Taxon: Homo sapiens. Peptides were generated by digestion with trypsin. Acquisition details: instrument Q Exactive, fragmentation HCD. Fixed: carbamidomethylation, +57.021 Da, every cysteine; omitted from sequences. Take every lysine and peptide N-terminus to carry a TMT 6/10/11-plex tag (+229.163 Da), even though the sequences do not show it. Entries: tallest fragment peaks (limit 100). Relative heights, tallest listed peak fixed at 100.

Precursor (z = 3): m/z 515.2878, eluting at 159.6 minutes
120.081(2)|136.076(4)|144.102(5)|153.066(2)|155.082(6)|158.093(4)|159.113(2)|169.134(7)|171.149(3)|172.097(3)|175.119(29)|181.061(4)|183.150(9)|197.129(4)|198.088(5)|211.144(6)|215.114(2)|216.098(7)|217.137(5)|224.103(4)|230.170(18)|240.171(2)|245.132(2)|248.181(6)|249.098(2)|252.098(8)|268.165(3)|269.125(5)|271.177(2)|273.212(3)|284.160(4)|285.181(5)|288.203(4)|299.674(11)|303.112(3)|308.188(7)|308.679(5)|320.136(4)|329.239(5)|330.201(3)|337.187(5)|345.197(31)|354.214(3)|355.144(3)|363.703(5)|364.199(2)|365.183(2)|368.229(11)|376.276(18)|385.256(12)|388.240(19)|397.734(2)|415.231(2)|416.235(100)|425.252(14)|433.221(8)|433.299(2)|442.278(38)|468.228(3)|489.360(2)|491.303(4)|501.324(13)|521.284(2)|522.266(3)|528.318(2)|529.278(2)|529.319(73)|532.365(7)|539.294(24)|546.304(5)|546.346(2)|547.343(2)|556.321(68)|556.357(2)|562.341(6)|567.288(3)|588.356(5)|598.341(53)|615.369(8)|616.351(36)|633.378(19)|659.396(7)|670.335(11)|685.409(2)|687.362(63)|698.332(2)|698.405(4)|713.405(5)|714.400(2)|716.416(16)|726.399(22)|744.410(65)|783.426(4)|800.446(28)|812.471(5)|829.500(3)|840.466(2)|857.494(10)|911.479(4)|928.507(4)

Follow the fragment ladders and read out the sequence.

Taking the precursor at m/z 515.2878 with its charge of 3+, we get a neutral mass of 1542.842 Da.

The y ladder begins at 19.018 (water plus a proton) and is read from the C-terminus:
y1 175.119: +156.101 = R
y2 288.203: +113.084 = L/I
y3 385.256: +97.053 = P
y4 442.278: +57.022 = G
y5 556.321: +114.043 = N
y6 687.362: +131.041 = M
y7 800.446: +113.084 = L/I
y8 928.507: +128.061 = Q
From the last y ion to the intact peptide (MH+): 615.34 = residues not identified by this step

Reading the b ions from the N-terminus, with a proton (1.007) as the start:
b1 345.197: +344.190 = D with the terminal +229.16
b2 416.235: +71.038 = A
b3 529.319: +113.084 = L/I
b4 616.351: +87.032 = S
b5 744.410: +128.059 = Q
b6 857.494: +113.084 = L/I

DALSQLMNGPIR matches; calculated mass 1542.839 Da. These steps cannot tell L from I.

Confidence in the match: 0.99
Assigned peaks: 155.082 int(GP); 158.093 y1-NH3; 175.119 y1; 183.150 int(PI-CO); 198.088 int(SQ-H2O); 211.144 int(PI); 216.098 int(SQ); 217.137 int(LM-CO); 230.170 tag ion; 245.132 int(LM); 268.165 int(GPI); 269.125 int(NGP); 271.177 y2-NH3; 288.203 y2; 303.112 int(MNG); 345.197 b1; 368.229 y3-NH3; 385.256 y3; 388.240 a2; 416.235 b2; 425.252 y4-NH3; 442.278 y4; 501.324 a3; 529.319 b3; 539.294 y5-NH3; 556.321 y5; 588.356 a4; 598.341 b4-H2O; 616.351 b4; 670.335 y6-NH3; 687.362 y6; 716.416 a5; 726.399 b5-H2O; 744.410 b5; 783.426 y7-NH3; 800.446 y7; 829.500 a6; 840.466 b6-NH3; 857.494 b6; 911.479 y8-NH3; 928.507 y8